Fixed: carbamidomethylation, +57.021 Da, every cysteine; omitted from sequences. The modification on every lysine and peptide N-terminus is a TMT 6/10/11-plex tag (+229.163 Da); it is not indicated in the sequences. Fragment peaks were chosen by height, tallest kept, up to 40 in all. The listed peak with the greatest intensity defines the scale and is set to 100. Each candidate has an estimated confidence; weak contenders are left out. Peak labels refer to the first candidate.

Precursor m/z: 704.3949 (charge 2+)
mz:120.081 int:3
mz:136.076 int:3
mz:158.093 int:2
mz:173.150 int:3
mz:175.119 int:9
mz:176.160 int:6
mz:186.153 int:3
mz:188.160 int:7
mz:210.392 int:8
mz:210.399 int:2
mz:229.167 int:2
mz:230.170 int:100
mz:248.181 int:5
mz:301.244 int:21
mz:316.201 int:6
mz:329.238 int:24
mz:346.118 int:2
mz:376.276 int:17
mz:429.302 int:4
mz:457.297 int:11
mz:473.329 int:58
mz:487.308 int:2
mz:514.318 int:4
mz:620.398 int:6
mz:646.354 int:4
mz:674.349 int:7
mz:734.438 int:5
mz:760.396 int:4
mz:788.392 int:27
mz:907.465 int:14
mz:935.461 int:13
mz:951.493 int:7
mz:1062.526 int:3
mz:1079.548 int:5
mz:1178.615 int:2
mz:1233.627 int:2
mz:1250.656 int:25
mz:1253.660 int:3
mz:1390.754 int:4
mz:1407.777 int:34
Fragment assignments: {"y(1)": 376.28, "y(2)": 473.33, "y(3)": 620.40, "y(4)": 734.44, "y(6)": 951.49, "y(7)": 1079.55, "b(1)": 329.24, "b(2)": 457.30, "b(3)": 514.32, "b(4)": 674.35, "b(5)": 788.39, "b(6)": 935.46, "y(7)-NH3": 1062.53, "a(1)": 301.24, "a(2)": 429.30, "a(4)": 646.35, "a(5)": 760.40, "a(6)": 907.47, "prec": 1407.78, "QGC internal": 346.12, "immonium F": 120.08, "cleaved tag": 230.17}
First choice: VQGCNFPK
Confidence: high, 99%
Cleavages seen: 7 of 7
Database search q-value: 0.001
Precursor neutral mass: 1406.775 Da
Residues whose order the peaks leave open: none

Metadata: Sample conditions: organism: Eulimnogammarus cyaneus; material: whole body; mixed conditions: heat shock (24.6 °C, 24 h), control 6 °C before and after exposition, pooled reference. The protease here was trypsin. The measurements were made on Q Exactive. The peak lists were processed by MaxQuant, which moves fragments of known charge to their 1+ m/z.